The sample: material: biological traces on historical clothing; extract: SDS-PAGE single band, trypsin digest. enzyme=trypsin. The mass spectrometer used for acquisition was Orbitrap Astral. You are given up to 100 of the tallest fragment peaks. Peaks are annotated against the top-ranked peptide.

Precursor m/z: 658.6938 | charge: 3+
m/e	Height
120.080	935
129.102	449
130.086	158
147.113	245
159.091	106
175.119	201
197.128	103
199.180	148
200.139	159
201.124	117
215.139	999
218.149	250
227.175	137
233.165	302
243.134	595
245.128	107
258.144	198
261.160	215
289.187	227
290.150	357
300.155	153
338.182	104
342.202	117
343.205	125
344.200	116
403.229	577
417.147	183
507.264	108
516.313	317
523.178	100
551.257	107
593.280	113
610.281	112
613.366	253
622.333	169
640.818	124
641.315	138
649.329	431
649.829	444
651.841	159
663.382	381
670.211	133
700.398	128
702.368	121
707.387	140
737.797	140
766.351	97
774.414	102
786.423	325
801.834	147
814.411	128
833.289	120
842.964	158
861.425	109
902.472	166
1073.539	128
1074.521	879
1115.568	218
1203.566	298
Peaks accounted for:
ion	m/z
y1	175.119
y4	516.313
y5	613.366
y6	700.398
y10	1115.568
y11²⁺	622.333
y13²⁺	707.387
b3	290.150
b4	403.229
b16²⁺	786.423
b17²⁺	842.964
internal SAV	258.144
internal LID	342.202
imm F	120.080
Top candidate: AAFLSAVAKGETQSPLIDR, probability 99%
Chemical formula: C87H144N24O28 | Bonds covered: 11 of 18